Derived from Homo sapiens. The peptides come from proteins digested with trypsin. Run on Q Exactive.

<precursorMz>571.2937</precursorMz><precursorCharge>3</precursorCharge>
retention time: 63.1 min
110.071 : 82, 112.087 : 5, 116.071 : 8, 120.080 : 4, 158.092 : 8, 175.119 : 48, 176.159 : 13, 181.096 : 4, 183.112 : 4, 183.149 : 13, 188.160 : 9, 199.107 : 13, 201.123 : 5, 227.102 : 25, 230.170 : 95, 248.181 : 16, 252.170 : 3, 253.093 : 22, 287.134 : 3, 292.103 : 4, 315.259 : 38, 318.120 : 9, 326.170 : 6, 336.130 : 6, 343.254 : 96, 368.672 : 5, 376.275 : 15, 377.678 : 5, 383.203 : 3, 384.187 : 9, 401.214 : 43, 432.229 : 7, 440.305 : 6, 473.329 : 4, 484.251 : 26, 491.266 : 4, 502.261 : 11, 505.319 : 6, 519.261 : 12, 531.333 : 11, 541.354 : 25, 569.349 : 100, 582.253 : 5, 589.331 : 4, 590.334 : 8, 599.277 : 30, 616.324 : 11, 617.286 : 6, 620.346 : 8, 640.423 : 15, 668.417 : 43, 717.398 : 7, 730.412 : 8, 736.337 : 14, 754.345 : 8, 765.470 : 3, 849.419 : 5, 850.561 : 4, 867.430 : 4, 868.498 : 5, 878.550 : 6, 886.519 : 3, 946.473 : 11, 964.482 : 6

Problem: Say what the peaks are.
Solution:
- 110.071: Imm-H
- 112.087: Imm-R-NH3
- 158.092: y1-NH3
- 175.119: y1
- 199.107: int(PE-CO)
- 227.102: int(PE)
- 230.170: intact tag
- 253.093: int(HD)
- 287.134: y2-NH3
- 315.259: a1
- 326.170: int(PEV)
- 343.254: b1
- 368.672: y6-H3PO4^2
- 383.203: y3-H2O
- 384.187: y3-NH3
- 401.214: y3
- 440.305: b2
- 484.251: y4-H3PO4
- 541.354: a3
- 569.349: b3
- 599.277: y5-H3PO4
- 640.423: a4
- 668.417: b4
- 736.337: y6-H3PO4
- 765.470: b5
- 849.419: y7-H3PO4
- 850.561: a6
- 878.550: b6
- 946.473: y8-H3PO4

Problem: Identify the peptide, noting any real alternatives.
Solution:
1) [TMT6plex]-IPEVPLHDT[Phospho]PER 99%

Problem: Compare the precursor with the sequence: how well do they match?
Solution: Calc. m/z 571.2921, error +2.8 ppm.

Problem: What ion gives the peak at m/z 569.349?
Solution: The ion at m/z 569.349 is b3, corresponding to the first 3 residues (IPE), charge 1+.

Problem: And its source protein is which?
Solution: Structure-specific endonuclease subunit EME1 (EME1, Q96AY2), residues 142 to 153.